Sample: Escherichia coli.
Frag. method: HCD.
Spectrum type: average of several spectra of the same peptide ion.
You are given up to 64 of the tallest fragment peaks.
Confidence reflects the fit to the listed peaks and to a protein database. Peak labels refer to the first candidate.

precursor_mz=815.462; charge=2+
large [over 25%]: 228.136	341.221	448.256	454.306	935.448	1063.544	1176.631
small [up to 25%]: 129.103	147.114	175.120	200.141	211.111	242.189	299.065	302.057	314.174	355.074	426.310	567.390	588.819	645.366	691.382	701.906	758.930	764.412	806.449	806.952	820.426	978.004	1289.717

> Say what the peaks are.
175.120  y1 +R
448.256  y4 +TTA
691.382  y6 +KD
820.426  y7 +E
935.448  y8 +D
1063.544  y9 +K
1176.631  y10 +L
588.819  y10^2+
1289.717  y11 +I
645.366  y11^2+
701.906  y12^2+ +L
758.930  y13^2+ +N
228.136  b2 +IN
341.221  b3 +L
454.306  b4 +I
567.390  b5 +L
211.111  b2-NH3
200.141  a2
426.310  a4
806.952  parent-NH3^2+
242.189  internal-LK

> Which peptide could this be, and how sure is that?
INLILKDEKDTTAR
Conf.: very strong